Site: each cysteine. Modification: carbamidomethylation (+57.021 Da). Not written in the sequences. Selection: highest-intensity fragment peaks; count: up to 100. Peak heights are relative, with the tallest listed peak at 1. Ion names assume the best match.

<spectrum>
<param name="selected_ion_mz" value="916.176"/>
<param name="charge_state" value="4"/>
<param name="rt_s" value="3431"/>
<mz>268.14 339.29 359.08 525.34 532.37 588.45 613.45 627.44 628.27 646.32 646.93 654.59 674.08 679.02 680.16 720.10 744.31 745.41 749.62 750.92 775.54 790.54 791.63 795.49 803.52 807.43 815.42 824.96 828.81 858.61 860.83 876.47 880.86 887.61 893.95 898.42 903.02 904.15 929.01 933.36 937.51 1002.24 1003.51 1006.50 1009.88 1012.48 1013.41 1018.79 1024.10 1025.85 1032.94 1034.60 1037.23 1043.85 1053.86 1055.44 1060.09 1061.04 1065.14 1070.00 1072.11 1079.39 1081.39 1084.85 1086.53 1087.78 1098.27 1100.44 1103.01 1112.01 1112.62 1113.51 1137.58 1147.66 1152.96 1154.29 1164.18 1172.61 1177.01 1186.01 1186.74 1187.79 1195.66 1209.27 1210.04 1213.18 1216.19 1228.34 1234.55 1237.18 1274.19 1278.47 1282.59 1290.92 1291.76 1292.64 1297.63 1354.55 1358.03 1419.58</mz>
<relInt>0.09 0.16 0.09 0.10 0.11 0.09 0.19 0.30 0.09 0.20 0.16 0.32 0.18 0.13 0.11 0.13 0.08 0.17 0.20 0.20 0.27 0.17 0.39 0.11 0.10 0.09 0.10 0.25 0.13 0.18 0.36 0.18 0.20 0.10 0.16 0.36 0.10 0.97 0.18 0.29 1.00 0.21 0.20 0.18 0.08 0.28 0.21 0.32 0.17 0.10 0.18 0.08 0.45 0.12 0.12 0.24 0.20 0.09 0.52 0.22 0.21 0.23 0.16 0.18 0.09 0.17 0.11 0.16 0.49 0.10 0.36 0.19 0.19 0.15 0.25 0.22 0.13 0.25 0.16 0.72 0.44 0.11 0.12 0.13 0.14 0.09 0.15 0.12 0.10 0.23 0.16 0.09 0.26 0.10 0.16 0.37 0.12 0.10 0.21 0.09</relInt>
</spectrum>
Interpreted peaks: y5 627.44 | y6 790.54 | y8 1081.39 | y10 1291.76 | y21(2+) 1274.19 | b18(2+) 1002.24 | b20(2+) 1112.01 | b21(2+) 1186.01 | b23(2+) 1290.92 | b23(3+) 860.83 | b24(2+) 1354.55 | b20-18(2+) 1103.01 | y5 M+1 628.27
Leading candidate: DEDKDKVGNIEYFGMGGFYGFPLQYYPYYGK selected as M+1 (prob. 0.50); or DEDKDKVGN[+0.9840]IEYFGMGGFYGFPLQYYPYYGK (prob. 0.20); or none of these (prob. 0.30)
Observed mass: 3660.675 Da (M+1 peak)

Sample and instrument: The biological source of the sample is Rattus norvegicus. enzyme=trypsin. Recorded on LTQ Orbitrap Velos. Fragment m/z values are accurate only to about 0.5.